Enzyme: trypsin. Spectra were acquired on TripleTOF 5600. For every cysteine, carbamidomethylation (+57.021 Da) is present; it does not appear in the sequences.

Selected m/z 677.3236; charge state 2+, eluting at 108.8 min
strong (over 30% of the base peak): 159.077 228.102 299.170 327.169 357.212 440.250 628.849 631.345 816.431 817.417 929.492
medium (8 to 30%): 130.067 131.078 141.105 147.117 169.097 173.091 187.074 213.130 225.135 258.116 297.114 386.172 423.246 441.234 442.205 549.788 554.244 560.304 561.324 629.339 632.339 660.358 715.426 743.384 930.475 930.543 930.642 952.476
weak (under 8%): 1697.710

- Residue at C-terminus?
  Lysine, i.e. K.

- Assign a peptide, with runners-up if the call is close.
  TGS[+79.9663]VLGQAGEQVK
Confidence in the match: near certain

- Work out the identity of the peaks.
    816.431 y8+
  228.102 b3-H3PO4+
  299.170 LGQ internal
  440.250 b5-H3PO4+
  327.169 b4-H3PO4+
  159.077 b2+
  631.345 y6+
  929.492 y9+
  357.212 y3-NH3+
  386.172 QAGE internal
  560.304 y5+

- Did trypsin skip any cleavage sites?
  No, none.

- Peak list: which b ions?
  b2.

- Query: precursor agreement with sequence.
  Expected m/z 677.3241; deviation -0.8 ppm.

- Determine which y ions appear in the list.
  y5, y6, y8 and y9.